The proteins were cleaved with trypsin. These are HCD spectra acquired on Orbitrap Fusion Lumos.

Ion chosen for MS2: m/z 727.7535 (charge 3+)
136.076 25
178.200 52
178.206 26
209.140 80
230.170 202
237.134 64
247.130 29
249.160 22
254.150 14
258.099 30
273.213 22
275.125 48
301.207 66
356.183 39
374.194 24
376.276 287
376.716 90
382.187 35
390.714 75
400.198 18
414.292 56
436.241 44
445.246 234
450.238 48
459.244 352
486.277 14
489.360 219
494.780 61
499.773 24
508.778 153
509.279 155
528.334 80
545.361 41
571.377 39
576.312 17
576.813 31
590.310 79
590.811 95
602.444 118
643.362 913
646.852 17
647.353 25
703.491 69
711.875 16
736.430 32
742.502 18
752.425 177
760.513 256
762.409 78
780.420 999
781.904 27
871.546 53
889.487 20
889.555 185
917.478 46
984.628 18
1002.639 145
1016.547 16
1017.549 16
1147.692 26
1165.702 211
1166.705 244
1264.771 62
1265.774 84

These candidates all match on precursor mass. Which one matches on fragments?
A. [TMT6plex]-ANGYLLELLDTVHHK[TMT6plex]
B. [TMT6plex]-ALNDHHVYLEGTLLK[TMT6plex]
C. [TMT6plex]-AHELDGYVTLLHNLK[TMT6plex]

B, i.e. [TMT6plex]-ALNDHHVYLEGTLLK[TMT6plex]. b and y ions that find a matching peak: 2 for A, 21 for B and 3 for C.

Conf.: very strong, 99%
Labelled peaks: Y immonium = 136.076 | internal HV-CO = 209.140 | tag ion = 230.170 | internal HV = 237.134 | internal HH-CO = 247.130 | a1+ = 273.213 | internal HH = 275.125 | b1+ = 301.207 | internal HHV = 374.194 | y1+ = 376.276 | b5++ = 390.714 | internal HVY = 400.198 | b2+ = 414.292 | b6-H2O++ = 450.238 | b6++ = 459.244 | y2+ = 489.360 | b7-H2O++ = 499.773 | b7++ = 508.778 | b7++ iso1 = 509.279 | b3+ = 528.334 | b8++ = 590.310 | b8++ iso1 = 590.811 | y3+ = 602.444 | b4+ = 643.362 | b9++ = 646.852 | b9++ iso1 = 647.353 | y4+ = 703.491 | y5-H2O+ = 742.502 | a5+ = 752.425 | y5+ = 760.513 | b5-H2O+ = 762.409 | b5+ = 780.420 | y6-H2O+ = 871.546 | a6+ = 889.487 | y6+ = 889.555 | b6+ = 917.478 | y7-H2O+ = 984.628 | y7+ = 1002.639 | b7+ = 1016.547 | b7+ iso1 = 1017.549 | y8-H2O+ = 1147.692 | y8+ = 1165.702 | y8+ iso1 = 1166.705 | y9+ = 1264.771 | y9+ iso1 = 1265.774